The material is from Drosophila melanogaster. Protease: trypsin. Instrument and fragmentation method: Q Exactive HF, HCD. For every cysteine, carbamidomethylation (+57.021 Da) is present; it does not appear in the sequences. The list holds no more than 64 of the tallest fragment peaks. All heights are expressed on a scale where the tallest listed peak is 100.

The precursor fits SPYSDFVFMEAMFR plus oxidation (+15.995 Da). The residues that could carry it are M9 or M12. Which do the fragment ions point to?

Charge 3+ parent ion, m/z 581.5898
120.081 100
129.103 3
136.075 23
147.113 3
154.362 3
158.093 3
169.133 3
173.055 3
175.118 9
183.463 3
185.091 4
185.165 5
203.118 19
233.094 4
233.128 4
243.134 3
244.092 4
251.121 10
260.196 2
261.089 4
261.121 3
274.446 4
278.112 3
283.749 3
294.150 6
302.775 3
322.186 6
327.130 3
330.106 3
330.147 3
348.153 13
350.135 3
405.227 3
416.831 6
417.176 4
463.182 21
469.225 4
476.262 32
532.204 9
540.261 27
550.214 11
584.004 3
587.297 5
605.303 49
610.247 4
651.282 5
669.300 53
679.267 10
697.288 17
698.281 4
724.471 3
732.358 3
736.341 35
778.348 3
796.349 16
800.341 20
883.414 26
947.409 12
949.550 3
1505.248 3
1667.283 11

The modification is located at M12, i.e. SPYSDFVFMEAM[Oxidation]FR. There is a fit between y3 at 469.225, y4 at 540.261 and y5 at 669.300 and M12, and none between y3 at 469.225, y4 at 540.261 and y5 at 669.300 and M9.

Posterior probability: 99%
Fragment matches: 120.081: imm(F) | 136.075: imm(Y) | 158.093: y1-NH3 | 175.118: y1 | 185.091: b2 | 233.094: internal-ME-CO | 233.128: internal-PY-CO | 261.089: internal-ME | 261.121: internal-PY | 322.186: y2 | 330.147: b3-H2O | 348.153: b3 | 350.135: internal-SDF | 417.176: b4-H2O | 463.182: internal-PYSD | 469.225: y3 | 476.262: y4-CH4SO | 532.204: b5-H2O | 540.261: y4 | 550.214: b5 | 605.303: y5-CH4SO | 610.247: internal-PYSDF | 669.300: y5 | 679.267: b6-H2O | 697.288: b6 | 736.341: y6-CH4SO | 796.349: b7 | 800.341: y6 | 883.414: y7-CH4SO | 947.409: y7